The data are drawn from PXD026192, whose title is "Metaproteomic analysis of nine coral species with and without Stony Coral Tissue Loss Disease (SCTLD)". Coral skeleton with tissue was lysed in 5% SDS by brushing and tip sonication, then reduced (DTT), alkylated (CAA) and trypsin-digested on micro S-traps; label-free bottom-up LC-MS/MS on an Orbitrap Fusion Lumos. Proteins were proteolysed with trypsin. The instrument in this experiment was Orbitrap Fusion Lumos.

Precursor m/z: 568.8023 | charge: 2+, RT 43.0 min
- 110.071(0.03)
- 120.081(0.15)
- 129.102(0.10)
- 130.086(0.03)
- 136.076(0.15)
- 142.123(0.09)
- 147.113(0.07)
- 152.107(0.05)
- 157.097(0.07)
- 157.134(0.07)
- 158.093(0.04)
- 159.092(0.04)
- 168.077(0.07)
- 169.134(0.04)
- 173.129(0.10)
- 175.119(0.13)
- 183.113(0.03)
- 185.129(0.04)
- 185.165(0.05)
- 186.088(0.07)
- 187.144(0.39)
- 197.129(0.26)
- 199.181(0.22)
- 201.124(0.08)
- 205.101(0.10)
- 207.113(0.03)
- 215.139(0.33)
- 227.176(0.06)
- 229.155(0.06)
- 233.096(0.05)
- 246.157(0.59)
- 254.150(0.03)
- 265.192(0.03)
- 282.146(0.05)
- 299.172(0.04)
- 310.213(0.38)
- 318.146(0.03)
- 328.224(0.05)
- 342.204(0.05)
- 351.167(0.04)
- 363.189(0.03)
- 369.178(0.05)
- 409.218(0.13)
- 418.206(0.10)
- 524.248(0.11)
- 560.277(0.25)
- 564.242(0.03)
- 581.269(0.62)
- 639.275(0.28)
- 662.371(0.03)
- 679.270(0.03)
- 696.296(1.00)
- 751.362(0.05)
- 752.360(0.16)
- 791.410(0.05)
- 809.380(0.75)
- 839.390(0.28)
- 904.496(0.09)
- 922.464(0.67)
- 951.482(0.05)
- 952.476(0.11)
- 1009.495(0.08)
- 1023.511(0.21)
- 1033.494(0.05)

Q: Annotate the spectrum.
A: 696.296 (y6), 809.380 (y7), 922.464 (y8), 581.269 (y5), 246.157 (y2), 187.144 (a2), 310.213 (b3-H2O), 215.139 (b2), 197.129 (b2-H2O), 199.181 (int(LI-CO)), 1023.511 (y9), 136.076 (immonium Y), 175.119 (y1), 418.206 (y4), 227.176 (int(LI)), 342.204 (int(LID)), 328.224 (b3), 158.093 (y1-NH3), 564.242 (y5-NH3), 679.270 (y6-NH3)

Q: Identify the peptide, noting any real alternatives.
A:
1. LTLIDYGN(deam)AR (confidence 0.99)